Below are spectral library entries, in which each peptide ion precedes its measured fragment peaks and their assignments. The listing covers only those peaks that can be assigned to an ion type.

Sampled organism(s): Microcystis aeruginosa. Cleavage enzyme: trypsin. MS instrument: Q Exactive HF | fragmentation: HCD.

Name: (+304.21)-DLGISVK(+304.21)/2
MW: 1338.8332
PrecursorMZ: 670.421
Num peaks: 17
305.209 13 whole tag
420.236 100 b(1)
451.314 44 y(1)
505.324 5 a(2)
533.319 17 b(2)
550.383 7 y(2)
590.341 37 b(3)
637.416 17 y(3)
675.430 12 a(4)
703.424 21 b(4)
750.500 3 y(4)
772.444 17 b(5)-H2O
790.457 15 b(5)
807.519 9 y(5)
871.513 6 b(6)-H2O
889.521 6 b(6)
920.599 8 y(6)
Confidence: confident

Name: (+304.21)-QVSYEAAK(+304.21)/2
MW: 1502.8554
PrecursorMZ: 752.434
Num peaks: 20
136.076 8 imm Y
305.210 22 whole tag
405.274 13 a(1)
433.269 100 b(1)
451.315 36 y(1)
504.343 11 a(2)
522.353 14 y(2)
532.337 29 b(2)
593.390 14 y(3)
601.358 9 b(3)-H2O
619.370 15 b(3)
722.432 7 y(4)
764.426 5 b(4)-H2O
782.435 7 b(4)
885.492 5 y(5)
911.474 19 b(5)
972.527 11 y(6)
982.512 15 b(6)
1053.550 10 b(7)
1071.590 11 y(7)
Confidence: confident

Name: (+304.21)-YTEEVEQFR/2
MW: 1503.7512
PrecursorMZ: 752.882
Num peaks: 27
101.071 15 imm Q
102.055 16 imm E
112.087 9 imm R-NH3
136.076 14 imm Y
158.092 45 y(1)-NH3
175.119 100 y(1)
229.119 13 EV internal
231.096 10 TE internal
305.161 31 y(2)-NH3
305.209 20 whole tag
322.188 18 y(2)
360.139 14 TEE internal
433.220 10 y(3)-NH3
440.278 35 a(1)
450.246 56 y(3)
468.272 71 b(1)
579.290 21 y(4)
678.356 39 y(5)
698.364 21 b(3)
789.384 11 y(6)-H2O
807.399 33 y(6)
827.405 44 b(4)
918.422 10 y(7)-H2O
926.474 14 b(5)
936.439 24 y(7)
1037.489 84 y(8)
1055.517 14 b(6)
Confidence: confident